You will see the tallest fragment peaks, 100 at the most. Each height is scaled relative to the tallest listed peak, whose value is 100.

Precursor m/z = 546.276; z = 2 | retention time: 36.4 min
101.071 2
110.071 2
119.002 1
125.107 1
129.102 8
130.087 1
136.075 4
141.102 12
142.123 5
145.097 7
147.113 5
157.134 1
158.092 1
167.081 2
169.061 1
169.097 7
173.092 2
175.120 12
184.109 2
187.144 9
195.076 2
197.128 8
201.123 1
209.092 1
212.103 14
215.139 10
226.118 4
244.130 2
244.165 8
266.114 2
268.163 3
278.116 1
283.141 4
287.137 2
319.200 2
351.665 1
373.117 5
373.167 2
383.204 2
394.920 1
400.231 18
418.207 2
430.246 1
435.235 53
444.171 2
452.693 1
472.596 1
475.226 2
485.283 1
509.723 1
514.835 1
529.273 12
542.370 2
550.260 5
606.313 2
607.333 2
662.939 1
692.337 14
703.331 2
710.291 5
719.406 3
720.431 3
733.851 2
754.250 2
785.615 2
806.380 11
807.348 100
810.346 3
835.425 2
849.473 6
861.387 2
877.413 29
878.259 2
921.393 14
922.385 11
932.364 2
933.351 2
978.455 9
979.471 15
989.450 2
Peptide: ITANYEGPAR (99%)
Modifications: none | Elemental formula: C47H74N14O16 | Calculated mass: 1090.5407 Da | Share of listed intensity explained: 29% | Backbone bonds with an ion: 6 of 9 | Precursor neutral mass: 1090.537 Da
Interpreted peaks: 136.075 is Y immonium, 158.092 is y1-NH3+, 175.120 is y1+, 187.144 is a2+, 197.128 is b2-H2O+, 215.139 is b2+, 226.118 is GPA internal, 268.163 is b3-H2O+, 287.137 is TAN internal, 383.204 is y4-NH3+, 400.231 is y4+, 529.273 is y5+, 692.337 is b6+, 806.380 is y7+, 877.413 is y8+, 978.455 is y9+
Another precursor seems to contribute: APNPC[Carbamidomethyl]DPYR (2+, m/z 545.24): 169.097 is b2+, 283.141 is b3+, 435.235 is y3+, 550.260 is y4+, 710.291 is y5+, 807.348 is y6+, 921.393 is y7+

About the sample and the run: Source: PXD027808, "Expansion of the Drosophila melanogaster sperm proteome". The sample material stems from Drosophila melanogaster. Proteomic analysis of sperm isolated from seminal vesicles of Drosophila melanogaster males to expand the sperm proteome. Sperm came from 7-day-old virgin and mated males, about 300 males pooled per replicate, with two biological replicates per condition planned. Digest: trypsin. MS/MS acquired on Q Exactive.